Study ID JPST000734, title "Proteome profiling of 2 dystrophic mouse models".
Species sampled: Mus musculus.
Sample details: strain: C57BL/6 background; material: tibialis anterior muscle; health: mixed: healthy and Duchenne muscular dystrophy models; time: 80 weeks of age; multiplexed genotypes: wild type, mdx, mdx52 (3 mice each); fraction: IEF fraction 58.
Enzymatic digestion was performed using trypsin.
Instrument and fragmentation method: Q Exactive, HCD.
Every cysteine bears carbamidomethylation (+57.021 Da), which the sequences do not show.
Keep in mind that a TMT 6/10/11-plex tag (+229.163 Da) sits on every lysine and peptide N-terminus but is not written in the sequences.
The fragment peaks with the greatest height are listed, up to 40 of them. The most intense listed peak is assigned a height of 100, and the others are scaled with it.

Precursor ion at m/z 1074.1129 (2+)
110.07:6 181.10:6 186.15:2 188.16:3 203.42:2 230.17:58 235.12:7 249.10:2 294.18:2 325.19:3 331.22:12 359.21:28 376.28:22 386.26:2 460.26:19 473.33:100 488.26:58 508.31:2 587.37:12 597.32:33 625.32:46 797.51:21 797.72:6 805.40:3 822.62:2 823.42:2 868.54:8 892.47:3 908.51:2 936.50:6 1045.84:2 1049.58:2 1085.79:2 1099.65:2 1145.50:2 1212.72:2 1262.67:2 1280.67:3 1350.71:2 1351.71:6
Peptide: EEHPTLLTEAPLNPK
Estimated confidence: secure
Molecular formula: C91[13C]8H161N21[15N]2O29
Calculated monoisotopic mass: 2146.2040 Da
Error: +3.4 ppm
Matched intensity: 89%
Backbone bonds with an ion: 11 of 14
Specificity: one end was not made by the enzyme
Fragment assignments: 473.33 [y2], 488.26 [b2], 230.17 [tag ion], 625.32 [b3], 597.32 [a3], 359.21 [b1], 376.28 [y1], 797.51 [y5], 460.26 [a2], 587.37 [y3], 331.22 [a1], 868.54 [y6], 235.12 [int(HP)], 936.50 [b6], 110.07 [immonium H], 805.40 [b5-H2O], 325.19 [int(PLN)], 1049.58 [b7], 908.51 [a6], 1350.71 [b10], 823.42 [b5]